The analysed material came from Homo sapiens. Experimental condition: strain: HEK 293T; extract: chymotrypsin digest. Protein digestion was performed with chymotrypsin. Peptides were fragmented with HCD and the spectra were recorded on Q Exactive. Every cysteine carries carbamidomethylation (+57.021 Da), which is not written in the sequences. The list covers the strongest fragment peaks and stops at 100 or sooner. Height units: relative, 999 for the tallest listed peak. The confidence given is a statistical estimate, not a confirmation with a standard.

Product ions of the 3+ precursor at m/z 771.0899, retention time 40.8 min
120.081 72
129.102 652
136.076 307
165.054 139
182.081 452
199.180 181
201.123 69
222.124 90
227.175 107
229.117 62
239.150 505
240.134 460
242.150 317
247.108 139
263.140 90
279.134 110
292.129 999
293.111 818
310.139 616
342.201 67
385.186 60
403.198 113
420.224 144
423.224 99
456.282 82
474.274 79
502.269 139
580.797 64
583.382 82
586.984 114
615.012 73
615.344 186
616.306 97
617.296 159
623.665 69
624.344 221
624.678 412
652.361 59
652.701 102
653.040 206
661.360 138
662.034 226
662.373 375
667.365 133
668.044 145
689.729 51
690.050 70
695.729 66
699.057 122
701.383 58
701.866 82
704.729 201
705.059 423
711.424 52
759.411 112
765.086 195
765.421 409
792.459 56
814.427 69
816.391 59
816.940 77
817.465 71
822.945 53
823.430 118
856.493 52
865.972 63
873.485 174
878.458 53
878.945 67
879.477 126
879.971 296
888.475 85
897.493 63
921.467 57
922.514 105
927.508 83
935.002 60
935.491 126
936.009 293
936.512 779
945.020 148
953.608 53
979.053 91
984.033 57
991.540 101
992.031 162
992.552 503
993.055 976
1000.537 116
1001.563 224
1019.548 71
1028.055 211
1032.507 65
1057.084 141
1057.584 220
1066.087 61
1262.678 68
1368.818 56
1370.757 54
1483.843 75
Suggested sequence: QKYVDEASKKEIKDILIQY 0.90
PTMs: none
Formula: C105H171N25O33
Calculated monoisotopic mass: 2310.2471 Da
Share of listed intensity explained: 60%
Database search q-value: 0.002
Protein match: Small ribosomal subunit protein uS9 (RPS16, P62249)
Protein's organism: Homo sapiens
Observed mass: 2310.248 Da
Labelled peaks: [(120.081, "b(2)-H2O²⁺"), (136.076, "Imm-Y"), (182.081, "y(1)"), (199.180, "int(IL-CO)"), (201.123, "int(DI-CO)"), (227.175, "int(IL)"), (229.117, "int(DI)"), (239.150, "b(2)-H2O"), (240.134, "b(2)-NH3"), (242.150, "int(IQ)"), (263.140, "int(YV)"), (292.129, "y(2)-H2O"), (293.111, "y(2)-NH3"), (310.139, "y(2)"), (342.201, "int(DIL)"), (403.198, "b(3)-NH3"), (420.224, "b(3)"), (423.224, "y(3)"), (502.269, "b(4)-NH3"), (580.797, "b(10)-NH3²⁺"), (616.306, "b(5)-H2O"), (617.296, "b(5)-NH3"), (701.866, "b(12)-NH3²⁺"), (765.086, "prec-H2O³⁺"), (765.421, "prec-NH3³⁺"), (816.391, "b(7)-H2O"), (823.430, "b(14)-NH3²⁺"), (879.477, "b(15)-H2O²⁺"), (879.971, "b(15)-NH3²⁺"), (888.475, "b(15)²⁺"), (936.009, "b(16)-H2O²⁺"), (936.512, "b(16)-NH3²⁺"), (945.020, "b(16)²⁺"), (992.552, "b(17)-H2O²⁺"), (993.055, "b(17)-NH3²⁺"), (1001.563, "b(17)²⁺"), (1019.548, "y(17)-NH3²⁺"), (1028.055, "y(17)²⁺"), (1032.507, "b(9)-NH3"), (1057.084, "b(18)-NH3²⁺"), (1057.584, "b(18)-NH3²⁺+i")]